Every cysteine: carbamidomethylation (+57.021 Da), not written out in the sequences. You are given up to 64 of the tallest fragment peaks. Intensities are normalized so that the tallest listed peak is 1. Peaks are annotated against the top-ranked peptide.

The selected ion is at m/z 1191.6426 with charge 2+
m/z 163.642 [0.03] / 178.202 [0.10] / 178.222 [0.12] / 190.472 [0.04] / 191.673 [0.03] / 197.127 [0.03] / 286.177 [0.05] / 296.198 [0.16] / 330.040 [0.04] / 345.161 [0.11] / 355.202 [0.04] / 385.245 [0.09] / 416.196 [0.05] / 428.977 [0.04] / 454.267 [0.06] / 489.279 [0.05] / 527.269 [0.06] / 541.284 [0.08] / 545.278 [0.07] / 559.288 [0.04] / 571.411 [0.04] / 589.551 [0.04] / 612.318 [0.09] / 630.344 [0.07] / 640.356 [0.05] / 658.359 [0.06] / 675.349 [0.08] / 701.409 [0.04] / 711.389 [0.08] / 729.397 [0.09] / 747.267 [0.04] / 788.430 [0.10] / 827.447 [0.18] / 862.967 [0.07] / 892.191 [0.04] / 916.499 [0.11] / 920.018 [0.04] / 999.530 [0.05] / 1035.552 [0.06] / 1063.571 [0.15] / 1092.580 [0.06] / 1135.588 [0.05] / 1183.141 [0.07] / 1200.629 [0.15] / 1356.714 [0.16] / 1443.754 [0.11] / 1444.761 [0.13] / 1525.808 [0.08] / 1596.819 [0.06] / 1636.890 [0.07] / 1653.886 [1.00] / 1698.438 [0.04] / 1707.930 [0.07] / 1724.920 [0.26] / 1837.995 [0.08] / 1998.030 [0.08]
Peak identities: 489.28 y4, 675.35 y5 +W, 916.50 y7 +QL, 1063.57 y8 +F, 1200.63 y9 +H, 1356.71 y11 +GV, 1443.75 y12 +S, 1653.89 y14 +PL, 827.45 y14²⁺, 1724.92 y15 +A, 862.97 y15²⁺, 1838.00 y16 +L, 1998.03 y17 +C, 999.53 y17²⁺, 385.25 b4, 545.28 b5 +C, 658.36 b6 +L, 729.40 b7 +A, 1707.93 b16, 296.20 b3-H2O, 527.27 b5-H2O, 640.36 b6-H2O, 711.39 b7-H2O, 1183.14 precursor-NH3²⁺, 286.18 internal TLA, 345.16 internal LAC, 416.20 internal ACLA, 454.27 internal PLSGV, 1444.76 y12 13C
Candidates:
- VTLACLAPLSGVHFQLWRGEK	very high
Modified residues: only the fixed ones | Molecular formula: C109H172N30O28S | Monoisotopic mass: 2381.2678 Da | Backbone bonds with an ion: 11 of 20 | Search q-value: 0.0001 | Precursor neutral mass: 2381.271 Da | Order not shown by the fragments: V1-A4, P8-L9, G11-V12, Q15-L16, R18-K21

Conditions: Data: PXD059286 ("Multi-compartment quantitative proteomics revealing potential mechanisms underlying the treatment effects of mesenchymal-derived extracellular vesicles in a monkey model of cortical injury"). Species of origin: Macaca mulatta. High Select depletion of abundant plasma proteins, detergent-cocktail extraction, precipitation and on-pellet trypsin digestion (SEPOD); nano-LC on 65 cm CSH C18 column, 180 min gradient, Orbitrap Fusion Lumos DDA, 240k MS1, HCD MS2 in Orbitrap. Recorded for this sample: material: depleted plasma; health: cortical injury of primary motor cortex; time: 14 days after injury (before second infusion). Proteolysis: trypsin. These are HCD spectra acquired on Orbitrap Fusion Lumos.